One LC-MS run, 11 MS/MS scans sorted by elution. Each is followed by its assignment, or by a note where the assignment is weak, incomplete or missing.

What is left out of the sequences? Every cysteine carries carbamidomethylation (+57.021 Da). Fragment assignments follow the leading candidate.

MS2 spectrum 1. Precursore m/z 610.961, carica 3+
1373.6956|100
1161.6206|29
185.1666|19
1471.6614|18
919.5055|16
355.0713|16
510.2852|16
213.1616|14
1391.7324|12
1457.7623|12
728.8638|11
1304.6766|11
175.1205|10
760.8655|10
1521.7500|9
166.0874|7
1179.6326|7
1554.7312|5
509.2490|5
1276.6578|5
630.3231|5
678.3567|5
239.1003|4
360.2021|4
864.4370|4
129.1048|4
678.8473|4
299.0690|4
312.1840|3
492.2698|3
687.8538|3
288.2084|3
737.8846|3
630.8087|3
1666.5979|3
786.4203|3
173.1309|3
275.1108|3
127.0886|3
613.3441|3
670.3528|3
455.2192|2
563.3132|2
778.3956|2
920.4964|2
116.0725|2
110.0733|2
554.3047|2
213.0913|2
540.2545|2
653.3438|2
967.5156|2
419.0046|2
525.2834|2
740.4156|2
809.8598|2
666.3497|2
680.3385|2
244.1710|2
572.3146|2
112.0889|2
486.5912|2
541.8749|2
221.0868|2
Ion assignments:
110.0733	H immonium
112.0889	R-NH3 immonium
175.1205	y1
185.1666	a2
213.1616	b2
312.1840	y2
360.2021	b3
455.2192	int(PDLE)
492.2698	y4-H2O
509.2490	y8²⁺
510.2852	y4
760.8655	y13-H3PO4²⁺
809.8598	y13²⁺
919.5055	y8-H3PO4
1161.6206	y10-H3PO4
1276.6578	y11-H3PO4
1373.6956	y12-H3PO4
1471.6614	y12
Likeliest peptide: IVM[Oxidation]PDLEPSRS[Phospho]PTHR (0.85); or IVM[Oxidation]PDLEPS[Phospho]RSPTHR (0.10)
Explained intensity: 58%; Organism: Mus musculus

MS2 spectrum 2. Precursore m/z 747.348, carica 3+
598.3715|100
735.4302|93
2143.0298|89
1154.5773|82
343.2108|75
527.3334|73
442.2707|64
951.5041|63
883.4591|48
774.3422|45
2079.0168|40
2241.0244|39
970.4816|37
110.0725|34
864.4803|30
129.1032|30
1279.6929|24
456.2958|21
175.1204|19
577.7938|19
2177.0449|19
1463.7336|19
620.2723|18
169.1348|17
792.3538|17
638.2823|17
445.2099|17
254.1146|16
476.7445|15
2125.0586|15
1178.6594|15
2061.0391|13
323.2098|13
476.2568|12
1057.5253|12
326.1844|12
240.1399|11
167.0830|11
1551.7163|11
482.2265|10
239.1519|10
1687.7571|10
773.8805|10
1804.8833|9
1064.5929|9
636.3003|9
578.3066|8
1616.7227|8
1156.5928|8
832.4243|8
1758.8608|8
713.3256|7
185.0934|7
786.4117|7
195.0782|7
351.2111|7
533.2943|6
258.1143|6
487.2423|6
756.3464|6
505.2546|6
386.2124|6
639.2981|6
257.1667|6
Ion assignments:
129.1032	y1-H2O
254.1146	b3-H3PO4
442.2707	y4
476.7445	y9-H2O²⁺
482.2265	int(PPATD)
577.7938	y11²⁺
636.3003	int(PSQEPP)
638.2823	b7-H3PO4
786.4117	y7
792.3538	b9-H3PO4
883.4591	y8
1057.5253	y10
1154.5773	y11
Likeliest peptide: SS[Phospho]PPATDPGPVPSSPSQEPPTK (0.45); or S[Phospho]SPPATDPGPVPSSPSQEPPTK (0.25); or SSPPAT[Phospho]DPGPVPSSPSQEPPTK (0.20)
Organism: Mus musculus

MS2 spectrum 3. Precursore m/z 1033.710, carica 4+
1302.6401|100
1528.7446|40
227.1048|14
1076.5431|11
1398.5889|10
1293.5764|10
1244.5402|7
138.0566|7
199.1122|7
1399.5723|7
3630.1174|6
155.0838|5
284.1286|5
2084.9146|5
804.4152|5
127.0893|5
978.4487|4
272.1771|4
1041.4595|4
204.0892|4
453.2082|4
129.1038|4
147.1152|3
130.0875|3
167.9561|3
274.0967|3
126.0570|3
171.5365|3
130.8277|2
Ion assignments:
127.0893	a2
129.1038	y1-H2O
130.0875	y1-NH3
147.1152	y1
155.0838	b2
199.1122	int(PE-CO)
227.1048	int(PE)
284.1286	b3
453.2082	int(PEPE)
804.4152	y7
1076.5431	y10
1302.6401	y12
1528.7446	y14
Likeliest peptide: GPEASTQDSHGDTDPGLTGSKDS[Phospho]PSVPEPEGSQSNDELVK (0.25); or GPEAS[Phospho]TQDSHGDTDPGLTGSKDSPSVPEPEGSQSNDELVK (0.05); or GPEASTQDSHGDTDPGLTGS[Phospho]KDSPSVPEPEGSQSNDELVK (0.05); or GPEASTQDS[Phospho]HGDTDPGLTGSKDSPSVPEPEGSQSNDELVK (0.05)

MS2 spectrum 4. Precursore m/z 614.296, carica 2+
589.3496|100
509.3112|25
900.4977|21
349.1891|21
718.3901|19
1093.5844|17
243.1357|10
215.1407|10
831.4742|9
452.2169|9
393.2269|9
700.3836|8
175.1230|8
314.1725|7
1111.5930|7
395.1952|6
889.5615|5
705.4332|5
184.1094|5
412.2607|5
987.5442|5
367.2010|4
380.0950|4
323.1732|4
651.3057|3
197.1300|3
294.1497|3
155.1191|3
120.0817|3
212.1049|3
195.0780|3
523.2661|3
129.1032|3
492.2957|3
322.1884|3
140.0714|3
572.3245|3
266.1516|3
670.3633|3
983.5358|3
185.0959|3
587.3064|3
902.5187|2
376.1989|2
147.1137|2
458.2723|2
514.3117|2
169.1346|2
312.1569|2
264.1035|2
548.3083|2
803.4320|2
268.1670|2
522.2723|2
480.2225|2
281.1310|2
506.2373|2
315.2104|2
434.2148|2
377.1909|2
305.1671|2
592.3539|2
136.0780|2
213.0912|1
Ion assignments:
120.0817	F immonium
169.1346	int(PV-CO)
197.1300	int(PV)
212.1049	b2-H2O
213.0912	b2-NH3
215.1407	int(LE-CO)
243.1357	int(LE)
268.1670	int(PVA)
322.1884	y2
376.1989	y3-NH3
393.2269	y3
492.2957	y4
572.3245	y5-NH3
589.3496	y5
700.3836	y6-H2O
718.3901	y6
831.4742	y7
900.4977	y8-H3PO4
Likeliest peptide: QTS[Phospho]LEPVAFR (0.95)
Explained intensity: 50%; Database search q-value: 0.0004; Organism: Mus musculus

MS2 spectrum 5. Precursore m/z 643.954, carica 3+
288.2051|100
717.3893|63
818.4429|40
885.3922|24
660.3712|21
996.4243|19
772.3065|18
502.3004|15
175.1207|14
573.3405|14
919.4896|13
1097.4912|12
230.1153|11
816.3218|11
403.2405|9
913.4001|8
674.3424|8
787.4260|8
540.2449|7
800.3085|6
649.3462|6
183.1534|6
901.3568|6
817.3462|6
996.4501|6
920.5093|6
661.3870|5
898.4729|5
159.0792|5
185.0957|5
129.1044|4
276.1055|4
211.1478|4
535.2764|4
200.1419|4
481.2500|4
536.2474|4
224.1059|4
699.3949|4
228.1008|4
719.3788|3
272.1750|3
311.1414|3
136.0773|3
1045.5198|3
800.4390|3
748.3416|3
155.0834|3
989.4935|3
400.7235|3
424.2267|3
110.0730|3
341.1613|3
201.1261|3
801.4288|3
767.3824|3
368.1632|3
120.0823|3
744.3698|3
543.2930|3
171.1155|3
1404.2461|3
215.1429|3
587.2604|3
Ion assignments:
155.0834	int(GP)
159.0792	int(TG)
171.1155	int(AV)
175.1207	y1
183.1534	a2
211.1478	b2
288.2051	y2
400.7235	y8-H2O²⁺
424.2267	b5-H3PO4
481.2500	b6-H3PO4
502.3004	y4
543.2930	y11-H3PO4²⁺
573.3405	y5
660.3712	y6
717.3893	y7
800.4390	y8-H2O
818.4429	y8
919.4896	y9
Likeliest peptide: LPSGS[Phospho]GPAS[Phospho]PTTGSAVDIR (0.50); or LPS[Phospho]GSGPAS[Phospho]PTTGSAVDIR (0.45)
Organism: Mus musculus

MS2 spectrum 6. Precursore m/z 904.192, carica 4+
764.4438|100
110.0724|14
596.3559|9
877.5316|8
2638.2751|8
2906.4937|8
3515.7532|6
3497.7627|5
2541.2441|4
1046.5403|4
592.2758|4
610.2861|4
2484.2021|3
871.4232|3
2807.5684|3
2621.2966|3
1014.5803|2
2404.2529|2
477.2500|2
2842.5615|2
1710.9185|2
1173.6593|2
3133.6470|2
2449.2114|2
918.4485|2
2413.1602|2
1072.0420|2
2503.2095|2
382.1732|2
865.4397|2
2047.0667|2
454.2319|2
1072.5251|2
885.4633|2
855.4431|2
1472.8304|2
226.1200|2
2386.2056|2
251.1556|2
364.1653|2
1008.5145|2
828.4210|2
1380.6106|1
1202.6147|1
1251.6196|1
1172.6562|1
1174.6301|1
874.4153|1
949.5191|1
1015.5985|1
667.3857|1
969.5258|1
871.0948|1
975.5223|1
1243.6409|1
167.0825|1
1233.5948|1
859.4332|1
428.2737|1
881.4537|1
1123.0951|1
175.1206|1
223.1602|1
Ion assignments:
110.0724	H immonium
175.1206	y1
226.1200	int(PQ)
382.1732	b4-H3PO4
454.2319	int(PQLD)
596.3559	y6
610.2861	b6-H3PO4
667.3857	y7
764.4438	y8
877.5316	y9
1014.5803	y10
1123.0951	y22²⁺
1172.6562	y12
1202.6147	b10
1251.6196	b23-H3PO4²⁺
1472.8304	y15
2047.0667	y20
2906.4937	y27
Likeliest peptide: SS[Phospho]PQLDPLRKS[Phospho]PTM[Oxidation]EQAVQTASAHLPAPAPVGR (0.45); or S[Phospho]SPQLDPLRKS[Phospho]PTM[Oxidation]EQAVQTASAHLPAPAPVGR (0.30)

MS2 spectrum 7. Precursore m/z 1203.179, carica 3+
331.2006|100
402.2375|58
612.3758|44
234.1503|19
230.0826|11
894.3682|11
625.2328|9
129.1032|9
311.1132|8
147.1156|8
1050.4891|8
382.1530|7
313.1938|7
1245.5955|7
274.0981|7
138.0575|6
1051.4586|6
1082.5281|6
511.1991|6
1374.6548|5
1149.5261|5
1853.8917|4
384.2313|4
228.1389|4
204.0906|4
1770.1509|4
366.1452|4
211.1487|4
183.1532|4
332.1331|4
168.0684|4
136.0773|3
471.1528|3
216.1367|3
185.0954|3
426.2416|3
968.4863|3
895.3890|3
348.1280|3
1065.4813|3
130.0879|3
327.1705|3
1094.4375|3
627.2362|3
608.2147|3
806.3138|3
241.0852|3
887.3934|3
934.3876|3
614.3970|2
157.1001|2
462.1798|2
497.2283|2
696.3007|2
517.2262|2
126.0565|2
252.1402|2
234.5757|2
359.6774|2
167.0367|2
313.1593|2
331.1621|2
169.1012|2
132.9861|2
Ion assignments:
129.1032	y1-H2O
130.0879	y1-NH3
136.0773	Y immonium
147.1156	y1
157.1001	y3-H2O²⁺
185.0954	int(PS)
216.1367	y2-H2O
234.1503	y2
311.1132	b2
313.1938	y3-H2O
327.1705	int(PTAG)
331.2006	y3
382.1530	b3
384.2313	y4-H2O
402.2375	y4
511.1991	b4
608.2147	b5-NH3
612.3758	y6
625.2328	b5
806.3138	b7-NH3
887.3934	b9-CH4SO
894.3682	b8
1065.4813	y10
1082.5281	y11-H3PO4
1149.5261	b11
1245.5955	y12-H3PO4
Likeliest peptide: YM[Oxidation]AENPTAGVVQEEEEDNLEYDS[Phospho]DGNPIAPSK (0.90)
Explained intensity: 72%; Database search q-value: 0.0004; Organism: Mus musculus

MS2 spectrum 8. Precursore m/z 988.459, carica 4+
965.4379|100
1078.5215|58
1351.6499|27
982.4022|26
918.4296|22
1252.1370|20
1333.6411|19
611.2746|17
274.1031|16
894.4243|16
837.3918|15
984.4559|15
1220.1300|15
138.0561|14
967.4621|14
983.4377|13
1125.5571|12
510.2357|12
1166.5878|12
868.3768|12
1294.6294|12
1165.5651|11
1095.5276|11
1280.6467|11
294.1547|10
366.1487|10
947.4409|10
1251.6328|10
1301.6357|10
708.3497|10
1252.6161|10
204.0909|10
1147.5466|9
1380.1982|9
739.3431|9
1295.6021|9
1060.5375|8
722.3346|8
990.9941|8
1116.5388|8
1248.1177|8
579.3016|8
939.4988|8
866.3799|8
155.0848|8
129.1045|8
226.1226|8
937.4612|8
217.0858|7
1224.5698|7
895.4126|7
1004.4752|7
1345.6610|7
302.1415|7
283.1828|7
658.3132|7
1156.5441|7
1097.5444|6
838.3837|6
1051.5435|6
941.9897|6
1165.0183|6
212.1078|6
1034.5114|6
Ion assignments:
129.1045	a2
274.1031	int(SEG)
611.2746	y5
868.3768	y7
947.4409	y16-H3PO4²⁺
965.4379	b10
1078.5215	b11
1147.5466	b12-H2O
1165.0183	y19-H2O²⁺
1165.5651	b12
Likeliest peptide: GVGDHLEEGALSEGPGVELLRVDS[Phospho]TEEINEQTSEM[Oxidation]K (0.35); or GVGDHLEEGALSEGPGVELLRVDST[Phospho]EEINEQTSEM[Oxidation]K (0.20)

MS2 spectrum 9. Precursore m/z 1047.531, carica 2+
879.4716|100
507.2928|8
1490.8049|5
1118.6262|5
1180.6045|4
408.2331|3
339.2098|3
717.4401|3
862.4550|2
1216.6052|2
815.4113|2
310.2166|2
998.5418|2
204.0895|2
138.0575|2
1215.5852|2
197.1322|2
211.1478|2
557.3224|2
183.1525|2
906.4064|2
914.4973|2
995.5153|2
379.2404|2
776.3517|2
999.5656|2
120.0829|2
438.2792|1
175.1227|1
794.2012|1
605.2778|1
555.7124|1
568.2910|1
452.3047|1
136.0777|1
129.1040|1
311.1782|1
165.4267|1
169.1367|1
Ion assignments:
169.1367	a2
175.1227	y1
183.1525	int(PL-CO)
197.1322	b2
211.1478	int(PL)
310.2166	b3
339.2098	int(PLQ)
438.2792	b4
507.2928	b5-H3PO4
557.3224	y5
605.2778	b5
717.4401	b7-H3PO4
815.4113	b7
862.4550	y8-NH3
879.4716	y8
914.4973	b8
998.5418	parent-H3PO4²⁺
1180.6045	y10
1215.5852	b10
Likeliest peptide: VPLQS[Phospho]PIVWDPPQGPEVR (0.90)
Explained intensity: 78%; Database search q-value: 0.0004; Organism: Mus musculus

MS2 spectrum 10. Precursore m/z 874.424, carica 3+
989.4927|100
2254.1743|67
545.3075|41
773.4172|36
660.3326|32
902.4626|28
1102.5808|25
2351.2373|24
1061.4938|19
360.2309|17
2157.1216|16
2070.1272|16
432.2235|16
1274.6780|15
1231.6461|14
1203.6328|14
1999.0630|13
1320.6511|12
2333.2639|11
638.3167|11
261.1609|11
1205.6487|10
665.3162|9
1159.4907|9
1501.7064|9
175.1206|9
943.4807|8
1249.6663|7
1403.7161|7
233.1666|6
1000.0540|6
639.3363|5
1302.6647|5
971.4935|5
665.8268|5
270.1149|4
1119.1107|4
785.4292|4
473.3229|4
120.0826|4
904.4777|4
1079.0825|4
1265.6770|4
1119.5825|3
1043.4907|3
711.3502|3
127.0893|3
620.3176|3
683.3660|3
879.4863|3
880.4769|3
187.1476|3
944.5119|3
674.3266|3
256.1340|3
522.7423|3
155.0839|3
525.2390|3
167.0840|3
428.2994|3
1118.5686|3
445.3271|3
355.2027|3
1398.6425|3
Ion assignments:
155.0839	int(GP)
175.1206	y1
270.1149	b3
432.2235	y4
525.2390	b6
545.3075	y5
620.3176	b7-H2O
638.3167	b7
660.3326	y6
711.3502	b15-H3PO4²⁺
773.4172	y7
880.4769	y16²⁺
902.4626	y8
943.4807	y18-H3PO4²⁺
971.4935	y9-H2O
989.4927	y9
1079.0825	y21-H3PO4²⁺
1102.5808	y10
1203.6328	y11
1274.6780	y12
1320.6511	b14-H3PO4
1501.7064	b15-H2O
1999.0630	y19-H3PO4
2070.1272	y20-H3PO4
2157.1216	y21-H3PO4
2254.1743	y22-H3PO4
2351.2373	y23-H3PO4
Likeliest peptide: DGPPSALGS[Phospho]RESLATLSELDLGAER (0.70); or DGPPSALGSRES[Phospho]LATLSELDLGAER (0.25)
Organism: Mus musculus

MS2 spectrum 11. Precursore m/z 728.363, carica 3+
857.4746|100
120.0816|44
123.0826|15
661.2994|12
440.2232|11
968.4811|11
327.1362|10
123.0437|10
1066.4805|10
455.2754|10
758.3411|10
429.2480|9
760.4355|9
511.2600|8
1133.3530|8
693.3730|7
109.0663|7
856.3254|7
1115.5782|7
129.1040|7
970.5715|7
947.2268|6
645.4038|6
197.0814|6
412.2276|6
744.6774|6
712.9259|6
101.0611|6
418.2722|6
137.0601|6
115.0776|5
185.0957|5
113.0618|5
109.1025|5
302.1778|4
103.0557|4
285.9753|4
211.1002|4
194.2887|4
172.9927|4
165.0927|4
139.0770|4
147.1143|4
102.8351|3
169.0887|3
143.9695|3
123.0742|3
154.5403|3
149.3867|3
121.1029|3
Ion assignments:
120.0816	F immonium
129.1040	y1-H2O
147.1143	y1
327.1362	int(PDN)
418.2722	y4
429.2480	y8²⁺
440.2232	int(IPDN)
455.2754	int(PPLF)
511.2600	int(PDNIA)
645.4038	y6
661.2994	b6-H3PO4
712.9259	y13²⁺
758.3411	b7-H3PO4
760.4355	y7
856.3254	b7
968.4811	b9-H3PO4
970.5715	y9
Likeliest peptide: S[Phospho]FSLDEPPLFIPDNIATVK (0.60); or SFS[Phospho]LDEPPLFIPDNIATVK (0.25)
Organism: Mus musculus

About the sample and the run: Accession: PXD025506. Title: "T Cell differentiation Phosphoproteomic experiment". Taxonomy: Mus musculus. Cells lysed in SDS, S-trap digestion with trypsin, C18 desalting, Fe-NTA phosphopeptide enrichment on AssayMAP Bravo; nanoACQUITY C18 100-min gradient, Q Exactive positive mode DDA, PEAKS label-free quantitation. Sample conditions: strain: D10.G4.1 T cell line; material: CD4+ T cells; time: 10 min; medium: RPMI 1640 with 10% fetal bovine serum and IL-2; extract: Fe-NTA phosphopeptide enrichment of tryptic digest. Digest: trypsin. The instrument used was Q Exactive HF.